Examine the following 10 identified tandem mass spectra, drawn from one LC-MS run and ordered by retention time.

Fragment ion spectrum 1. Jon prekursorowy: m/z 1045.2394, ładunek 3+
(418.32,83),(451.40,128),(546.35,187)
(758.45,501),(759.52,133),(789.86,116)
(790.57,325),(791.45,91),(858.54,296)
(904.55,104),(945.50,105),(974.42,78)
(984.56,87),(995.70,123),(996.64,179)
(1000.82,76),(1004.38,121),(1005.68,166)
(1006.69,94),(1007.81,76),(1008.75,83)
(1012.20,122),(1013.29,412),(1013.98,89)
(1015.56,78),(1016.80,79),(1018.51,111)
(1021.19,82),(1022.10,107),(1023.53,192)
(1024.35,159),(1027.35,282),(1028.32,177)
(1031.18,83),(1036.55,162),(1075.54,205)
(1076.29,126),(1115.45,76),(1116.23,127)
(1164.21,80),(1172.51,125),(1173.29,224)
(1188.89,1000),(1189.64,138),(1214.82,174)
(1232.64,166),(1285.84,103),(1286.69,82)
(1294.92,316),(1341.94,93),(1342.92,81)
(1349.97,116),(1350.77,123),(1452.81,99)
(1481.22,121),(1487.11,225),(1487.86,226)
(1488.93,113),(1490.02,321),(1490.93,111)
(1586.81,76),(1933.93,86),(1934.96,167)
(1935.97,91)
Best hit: (tmtpro)-LQPDPEPTEEDIEK(tmtpro)NPELK(tmtpro)
Confidence in the match: 99%
Elemental formula: C120[13C]21H228N26[15N]6O46; Taxon: Homo sapiens
Peaks accounted for:
ion	m/z
b1	418.32
y1	451.40
b2	546.35
b4	758.45
b4 iso1	759.52
y4	790.57
y4 iso1	791.45
y5	904.55
b6	984.56
y12²⁺	1027.35
y13²⁺	1075.54
b14²⁺	1115.45
b15²⁺	1172.51
y15²⁺	1188.89
b17²⁺ or y17-H2O²⁺	1285.84
y17²⁺	1294.92
y18-H2O²⁺	1349.97

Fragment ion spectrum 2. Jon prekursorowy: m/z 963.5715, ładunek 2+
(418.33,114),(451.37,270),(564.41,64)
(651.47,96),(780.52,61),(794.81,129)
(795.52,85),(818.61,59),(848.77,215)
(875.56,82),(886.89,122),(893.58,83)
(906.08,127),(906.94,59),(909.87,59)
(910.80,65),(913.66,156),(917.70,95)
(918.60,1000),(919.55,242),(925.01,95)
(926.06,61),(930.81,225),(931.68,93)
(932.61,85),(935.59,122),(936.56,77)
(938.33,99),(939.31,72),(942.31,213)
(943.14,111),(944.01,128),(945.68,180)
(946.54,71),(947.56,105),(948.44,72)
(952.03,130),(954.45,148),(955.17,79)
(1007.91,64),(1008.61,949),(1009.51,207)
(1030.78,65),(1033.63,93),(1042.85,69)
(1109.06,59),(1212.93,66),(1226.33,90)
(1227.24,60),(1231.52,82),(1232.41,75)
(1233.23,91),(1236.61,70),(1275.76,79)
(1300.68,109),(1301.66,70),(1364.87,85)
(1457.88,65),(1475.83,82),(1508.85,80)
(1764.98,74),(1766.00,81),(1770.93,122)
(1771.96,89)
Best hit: (tmtpro)-LTSSSIDPGLSIK(tmtpro)
Confidence in the match: 99%
Elemental formula: C73[13C]14H150N16[15N]4O27; Taxon: Homo sapiens
Peaks accounted for:
ion	m/z
b1	418.33
y1	451.37
y2	564.41
y3	651.47
b5	780.52
b6-H2O	875.56
b6	893.58
y6	918.60
y6 iso1	919.55
p-H2O²⁺	954.45
b7	1008.61
b7 iso1	1009.51
y7	1033.63
b10	1275.76
b12-H2O	1457.88
b12	1475.83
y12	1508.85

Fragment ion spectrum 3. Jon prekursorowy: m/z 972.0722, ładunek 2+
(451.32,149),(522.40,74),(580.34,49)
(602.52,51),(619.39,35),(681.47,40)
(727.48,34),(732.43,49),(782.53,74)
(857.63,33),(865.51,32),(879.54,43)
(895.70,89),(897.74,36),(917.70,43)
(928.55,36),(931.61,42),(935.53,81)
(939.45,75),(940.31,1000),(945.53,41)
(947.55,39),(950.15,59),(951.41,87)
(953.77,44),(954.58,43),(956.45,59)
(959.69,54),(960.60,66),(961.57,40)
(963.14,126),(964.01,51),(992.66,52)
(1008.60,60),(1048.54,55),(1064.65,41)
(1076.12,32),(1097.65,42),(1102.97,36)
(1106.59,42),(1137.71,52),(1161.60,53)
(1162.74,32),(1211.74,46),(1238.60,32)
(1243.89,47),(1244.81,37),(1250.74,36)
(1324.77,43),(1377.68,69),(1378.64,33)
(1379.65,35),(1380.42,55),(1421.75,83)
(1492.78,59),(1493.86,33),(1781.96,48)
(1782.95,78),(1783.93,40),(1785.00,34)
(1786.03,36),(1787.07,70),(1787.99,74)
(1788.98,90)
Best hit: (tmtpro)-NSILFLNSLDAK(tmtpro)
Confidence in the match: 95%
Elemental formula: C76[13C]14H149N17[15N]4O25; Taxon: Homo sapiens
Peaks accounted for:
ion	m/z
y1	451.32
y2	522.40
b5	879.54
y6	951.41
p-H2O²⁺	963.14
b6	992.66
y7	1064.65
b7	1106.59
y8	1211.74
y9	1324.77
b10	1421.75
b11	1492.78
b11 iso1	1493.86

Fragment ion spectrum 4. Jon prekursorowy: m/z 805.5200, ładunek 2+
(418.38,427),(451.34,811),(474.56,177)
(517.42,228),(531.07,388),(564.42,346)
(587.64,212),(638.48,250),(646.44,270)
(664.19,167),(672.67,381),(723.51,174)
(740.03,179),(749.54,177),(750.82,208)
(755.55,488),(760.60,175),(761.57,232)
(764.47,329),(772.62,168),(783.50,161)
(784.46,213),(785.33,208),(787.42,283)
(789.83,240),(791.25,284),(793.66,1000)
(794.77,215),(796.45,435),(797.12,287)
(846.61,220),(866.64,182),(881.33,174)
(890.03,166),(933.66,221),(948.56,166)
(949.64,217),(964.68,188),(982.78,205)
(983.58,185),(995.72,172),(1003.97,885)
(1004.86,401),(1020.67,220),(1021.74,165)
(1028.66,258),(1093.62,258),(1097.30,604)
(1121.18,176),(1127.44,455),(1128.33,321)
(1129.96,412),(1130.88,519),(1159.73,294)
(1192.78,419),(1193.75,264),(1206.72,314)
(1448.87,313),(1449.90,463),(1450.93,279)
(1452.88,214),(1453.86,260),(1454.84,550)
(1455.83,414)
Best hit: (tmtpro)-IVESLSLLK(tmtpro)
Confidence in the match: 99%
Elemental formula: C62[13C]14H134N12[15N]4O20; Taxon: Homo sapiens
Peaks accounted for:
ion	m/z
b1	418.38
y1	451.34
b2	517.42
y2	564.42
b3	646.44
y4	764.47
p-H2O²⁺	796.45
b5	846.61
b6	933.66
y6	964.68
b7-H2O	1028.66
y7	1093.62
b8	1159.73
y8	1192.78
y8 iso1	1193.75

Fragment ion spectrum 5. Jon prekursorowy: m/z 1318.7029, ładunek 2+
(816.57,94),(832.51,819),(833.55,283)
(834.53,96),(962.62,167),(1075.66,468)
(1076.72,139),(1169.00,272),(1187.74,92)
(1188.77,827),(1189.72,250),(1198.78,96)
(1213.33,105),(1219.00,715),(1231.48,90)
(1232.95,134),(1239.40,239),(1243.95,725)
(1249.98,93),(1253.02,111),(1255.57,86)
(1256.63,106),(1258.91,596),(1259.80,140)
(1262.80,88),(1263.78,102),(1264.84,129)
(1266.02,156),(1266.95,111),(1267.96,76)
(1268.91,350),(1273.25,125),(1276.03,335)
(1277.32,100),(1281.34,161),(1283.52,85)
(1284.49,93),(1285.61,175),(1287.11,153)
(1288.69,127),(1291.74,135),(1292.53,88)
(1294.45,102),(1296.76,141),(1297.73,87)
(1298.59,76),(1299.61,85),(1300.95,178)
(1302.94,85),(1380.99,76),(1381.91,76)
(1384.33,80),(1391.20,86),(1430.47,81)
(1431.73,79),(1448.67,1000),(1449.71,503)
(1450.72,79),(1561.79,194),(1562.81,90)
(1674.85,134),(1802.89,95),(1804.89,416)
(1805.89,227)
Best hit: (tmtpro)-DLTSIQLLPSGEMDPNFISVR
Confidence in the match: 90%
Elemental formula: C110[13C]7H191N27[15N]2O37S; Taxon: Homo sapiens
Peaks accounted for:
ion	m/z
b5-H2O	816.57
y7	832.51
y7 iso1	833.55
b5	834.53
b6	962.62
b7	1075.66
b7 iso1	1076.72
b8	1188.77
b8 iso1	1189.72
y13-NH3	1431.73
y13	1448.67
y13 iso1	1449.71
y14	1561.79
y14 iso1	1562.81
y15	1674.85
y16	1802.89
b14	1804.89
b14 iso1	1805.89

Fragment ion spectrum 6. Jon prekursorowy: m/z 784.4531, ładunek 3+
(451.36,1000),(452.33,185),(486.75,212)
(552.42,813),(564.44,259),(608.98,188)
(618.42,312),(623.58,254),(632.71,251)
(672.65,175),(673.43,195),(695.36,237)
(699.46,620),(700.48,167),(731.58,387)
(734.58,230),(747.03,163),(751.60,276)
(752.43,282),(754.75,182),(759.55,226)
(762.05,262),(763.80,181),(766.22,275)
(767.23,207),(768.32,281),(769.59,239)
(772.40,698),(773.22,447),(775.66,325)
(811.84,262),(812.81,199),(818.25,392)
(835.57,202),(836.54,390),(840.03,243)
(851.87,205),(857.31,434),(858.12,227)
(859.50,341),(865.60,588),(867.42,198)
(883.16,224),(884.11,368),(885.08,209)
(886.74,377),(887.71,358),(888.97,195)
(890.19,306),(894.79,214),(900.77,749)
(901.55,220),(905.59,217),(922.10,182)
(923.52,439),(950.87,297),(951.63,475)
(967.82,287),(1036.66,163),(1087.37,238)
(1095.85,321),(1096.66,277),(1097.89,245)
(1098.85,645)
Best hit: (tmtpro)-ELAIQIDEVLSHFTK(tmtpro)
Confidence in the match: 99%
Elemental formula: C95[13C]14H177N21[15N]4O31; Taxon: Homo sapiens
Peaks accounted for:
ion	m/z
y1	451.36
y1 iso1	452.33
y2	552.42
b8²⁺	608.98
b3	618.42
y3	699.46
y3 iso1	700.48
b4	731.58
y10²⁺	747.03
y4	836.54
b5	859.50
b13²⁺	900.77
y5-H2O	905.59
y5	923.52
y6	1036.66

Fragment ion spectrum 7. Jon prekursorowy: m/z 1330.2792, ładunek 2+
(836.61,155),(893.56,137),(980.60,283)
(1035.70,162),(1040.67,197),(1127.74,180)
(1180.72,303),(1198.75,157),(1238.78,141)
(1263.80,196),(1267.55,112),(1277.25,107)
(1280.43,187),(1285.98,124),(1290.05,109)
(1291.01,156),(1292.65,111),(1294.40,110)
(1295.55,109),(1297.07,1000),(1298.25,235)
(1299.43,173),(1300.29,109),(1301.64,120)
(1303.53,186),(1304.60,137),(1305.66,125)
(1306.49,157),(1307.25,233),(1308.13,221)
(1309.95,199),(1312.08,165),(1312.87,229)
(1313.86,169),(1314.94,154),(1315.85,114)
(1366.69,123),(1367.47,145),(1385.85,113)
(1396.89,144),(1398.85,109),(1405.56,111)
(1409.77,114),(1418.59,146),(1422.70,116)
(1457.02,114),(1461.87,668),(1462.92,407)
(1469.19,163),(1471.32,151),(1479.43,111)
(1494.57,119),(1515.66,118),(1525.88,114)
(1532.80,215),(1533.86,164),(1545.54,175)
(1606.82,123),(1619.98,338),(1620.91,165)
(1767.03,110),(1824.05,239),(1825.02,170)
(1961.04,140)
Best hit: (tmtpro)-ALSFLGFSAPTPIQALTLAPAIR
Confidence in the match: 90%
Elemental formula: C119[13C]7H204N28[15N]2O32; Taxon: Homo sapiens
Peaks accounted for:
ion	m/z
b5	836.61
b6	893.56
b7	1040.67
b8	1127.74
b9-H2O	1180.72
b9	1198.75
y12	1263.80
b11	1396.89
y14	1461.87
y14 iso1	1462.92
y15	1532.80
y15 iso1	1533.86
b13	1606.82
y16	1619.98
y16 iso1	1620.91
y17	1767.03
y18	1824.05
y18 iso1	1825.02

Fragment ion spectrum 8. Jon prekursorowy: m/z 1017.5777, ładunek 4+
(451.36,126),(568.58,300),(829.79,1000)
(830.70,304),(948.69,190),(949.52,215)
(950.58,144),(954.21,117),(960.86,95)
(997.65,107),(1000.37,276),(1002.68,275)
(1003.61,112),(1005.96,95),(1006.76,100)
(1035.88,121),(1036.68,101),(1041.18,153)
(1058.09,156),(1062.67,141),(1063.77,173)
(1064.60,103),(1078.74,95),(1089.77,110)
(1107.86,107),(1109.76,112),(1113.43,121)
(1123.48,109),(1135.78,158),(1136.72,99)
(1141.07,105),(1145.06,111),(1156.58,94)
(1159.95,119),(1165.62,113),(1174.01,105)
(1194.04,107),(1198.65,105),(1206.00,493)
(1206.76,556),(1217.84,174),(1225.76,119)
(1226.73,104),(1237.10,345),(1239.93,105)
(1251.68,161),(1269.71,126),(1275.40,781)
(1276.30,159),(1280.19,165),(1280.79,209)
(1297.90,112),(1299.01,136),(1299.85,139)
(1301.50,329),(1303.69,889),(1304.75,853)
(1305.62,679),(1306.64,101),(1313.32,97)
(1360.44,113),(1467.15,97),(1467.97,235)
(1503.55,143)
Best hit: (tmtpro)-LANQFAIYK(tmtpro)PVTDFFLQLVDAGK(tmtpro)VDDAR
Confidence in the match: 90%
Elemental formula: C170[13C]21H299N39[15N]6O51; Taxon: Homo sapiens
Peaks accounted for:
ion	m/z
y8²⁺	568.58
b9²⁺	829.79
b6	949.52
b6 iso1	950.58
y21³⁺	1002.68
b13²⁺	1035.88
b7	1062.67
y17²⁺	1107.86
y8	1135.78
y8 iso1	1136.72
y19²⁺	1206.00
b8	1225.76
b8 iso1	1226.73
b17²⁺	1303.69
b20²⁺	1467.15
y21²⁺	1503.55

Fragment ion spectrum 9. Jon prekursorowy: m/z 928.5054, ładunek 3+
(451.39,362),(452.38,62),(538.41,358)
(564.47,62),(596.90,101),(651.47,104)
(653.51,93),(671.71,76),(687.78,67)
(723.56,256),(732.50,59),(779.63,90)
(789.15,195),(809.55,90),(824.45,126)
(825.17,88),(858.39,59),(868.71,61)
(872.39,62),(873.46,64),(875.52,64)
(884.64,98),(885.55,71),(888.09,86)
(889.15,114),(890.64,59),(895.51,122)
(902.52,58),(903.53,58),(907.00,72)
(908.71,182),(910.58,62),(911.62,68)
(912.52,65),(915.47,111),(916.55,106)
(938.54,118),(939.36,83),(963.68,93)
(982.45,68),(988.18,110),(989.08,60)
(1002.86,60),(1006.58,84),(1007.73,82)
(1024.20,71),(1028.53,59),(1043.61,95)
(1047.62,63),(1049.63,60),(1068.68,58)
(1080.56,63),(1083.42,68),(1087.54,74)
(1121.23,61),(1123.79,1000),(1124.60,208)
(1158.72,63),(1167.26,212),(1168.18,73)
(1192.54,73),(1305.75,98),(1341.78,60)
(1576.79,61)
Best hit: (tmtpro)-AMDLDQDVLSALAEVEQLSK(tmtpro)
Confidence in the match: 99%
Elemental formula: C108[13C]14H205N25[15N]4O41S; Taxon: Homo sapiens
Peaks accounted for:
ion	m/z
y1	451.39
y1 iso1	452.38
y2	538.41
b8²⁺	596.90
y3	651.47
b9²⁺	653.51
b11-H2O²⁺	723.56
b11²⁺	732.50
y4	779.63
b12²⁺	789.15
b13²⁺	824.45
b14²⁺	889.15
y5-H2O	890.64
y5	908.71
b15²⁺	938.54
b18²⁺	1123.79
b19²⁺	1167.26
b8	1192.54
b9	1305.75
b12	1576.79

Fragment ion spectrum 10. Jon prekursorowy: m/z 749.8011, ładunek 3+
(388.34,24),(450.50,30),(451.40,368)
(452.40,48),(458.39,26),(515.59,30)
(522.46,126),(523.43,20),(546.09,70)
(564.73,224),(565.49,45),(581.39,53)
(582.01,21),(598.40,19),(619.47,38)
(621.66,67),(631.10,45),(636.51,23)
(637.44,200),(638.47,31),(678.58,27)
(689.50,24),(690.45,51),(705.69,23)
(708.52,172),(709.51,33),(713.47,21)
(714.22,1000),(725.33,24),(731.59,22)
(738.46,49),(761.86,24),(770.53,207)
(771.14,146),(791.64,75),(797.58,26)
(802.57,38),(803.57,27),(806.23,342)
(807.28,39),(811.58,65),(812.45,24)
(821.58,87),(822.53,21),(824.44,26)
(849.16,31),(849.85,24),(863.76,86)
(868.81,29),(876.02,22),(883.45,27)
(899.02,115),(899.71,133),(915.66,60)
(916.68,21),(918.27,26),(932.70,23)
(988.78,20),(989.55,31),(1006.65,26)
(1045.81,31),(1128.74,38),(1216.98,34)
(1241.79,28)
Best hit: (tmtpro)-SLLALINVLNALADAK(tmtpro)
Confidence in the match: 99%
Elemental formula: C90[13C]14H181N21[15N]4O28; Taxon: Homo sapiens
Peaks accounted for:
ion	m/z
y1	451.40
y1 iso1	452.40
y2	522.46
y2 iso1	523.43
b8²⁺	564.73
y3-H2O	619.47
y3	637.44
y3 iso1	638.47
b10²⁺	678.58
b4	689.50
y4-H2O	690.45
y4	708.52
y4 iso1	709.51
b11²⁺	714.22
b12²⁺	770.53
b5	802.57
b13²⁺	806.23
y5	821.58
y5 iso1	822.53
b14²⁺	863.76
b15²⁺	899.02
b6	915.66
b6 iso1	916.68
y7	1006.65
b8	1128.74
b9	1241.79

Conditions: Sample species: Homo sapiens. Conditions of this sample: strain: HEK293T; material: cultured cells; extract: AHA-labelled newly synthesized proteins, streptavidin enrichment. The digesting enzyme was trypsin. Acquisition: CID on Orbitrap Fusion Lumos. Fragment masses are of low resolution, good to about 0.5 m/z.